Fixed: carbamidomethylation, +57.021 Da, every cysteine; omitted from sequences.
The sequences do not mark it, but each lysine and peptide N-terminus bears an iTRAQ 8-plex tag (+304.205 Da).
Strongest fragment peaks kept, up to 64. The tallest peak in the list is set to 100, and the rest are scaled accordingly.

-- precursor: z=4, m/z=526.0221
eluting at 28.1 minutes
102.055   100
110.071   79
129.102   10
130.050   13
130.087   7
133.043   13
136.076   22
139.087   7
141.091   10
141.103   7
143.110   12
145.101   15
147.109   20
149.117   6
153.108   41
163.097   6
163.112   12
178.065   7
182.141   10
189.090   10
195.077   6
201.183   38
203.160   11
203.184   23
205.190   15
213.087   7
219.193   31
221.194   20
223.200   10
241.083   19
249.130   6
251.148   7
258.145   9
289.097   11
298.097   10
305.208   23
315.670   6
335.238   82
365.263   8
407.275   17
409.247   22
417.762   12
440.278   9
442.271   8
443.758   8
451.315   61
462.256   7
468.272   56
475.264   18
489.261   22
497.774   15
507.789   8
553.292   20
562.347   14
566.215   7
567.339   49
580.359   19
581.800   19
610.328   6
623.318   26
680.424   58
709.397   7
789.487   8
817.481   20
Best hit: YVLHCQGTEEEK [0.99]
Modified residues: only the fixed ones; Formula: C77[13C]14H145N23[15N]2O29S; Error: -8.5 ppm; Intensity explained: 51%; Cleavages seen: 10 of 11; Residues whose order the peaks leave open: T8-E9
Peaks accounted for: immonium E 102.055, immonium H 110.071, immonium C(cam) 133.043, immonium Y 136.076, tag ion 305.208, b4^2+ 409.247, a1 440.278, y1 451.315, b1 468.272, b5^2+ 489.261, b6^2+ 553.292, y2-18 562.347, b2 567.339, y2 580.359, b7^2+ 581.800, b8-18^2+ 623.318, b3 680.424, y3 709.397, a4 789.487, b4 817.481

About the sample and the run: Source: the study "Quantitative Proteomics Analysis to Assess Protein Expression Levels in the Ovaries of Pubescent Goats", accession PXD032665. The material is from Capra hircus. Recorded for this sample: strain: Anhui white goat; material: ovary; itraq mix: prepubertal and pubertal ovaries. Proteins were digested with trypsin. Instrument: Q Exactive HF.